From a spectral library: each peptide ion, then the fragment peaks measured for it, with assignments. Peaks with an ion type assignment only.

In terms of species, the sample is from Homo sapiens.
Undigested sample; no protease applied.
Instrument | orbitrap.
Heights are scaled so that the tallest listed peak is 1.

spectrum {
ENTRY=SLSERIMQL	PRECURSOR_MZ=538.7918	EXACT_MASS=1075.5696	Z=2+
mass/charge,rel. int.,ion
132.102,0.146,y1
173.128,1.000,a2
201.123,0.098,b2
242.150,0.144,y2-H2O
573.298,0.133,b5
658.390,0.081,a6
660.385,0.076,y5
686.384,0.076,b6
789.428,0.190,y6
817.423,0.086,b7
859.435,0.209,y7-NH3
876.461,0.875,y7
}
Match confidence: 99%

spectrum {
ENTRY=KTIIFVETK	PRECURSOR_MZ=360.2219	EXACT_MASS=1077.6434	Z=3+
mass/charge,rel. int.,ion
120.081,1.000,F immonium
129.102,0.331,y1-H2O
130.086,0.062,y1-NH3
147.113,0.155,y1
248.161,0.097,y2
343.234,0.045,b3
377.203,0.037,y3
456.318,0.052,b4
476.271,0.049,y4
623.342,0.048,y5
}
Match confidence: 99%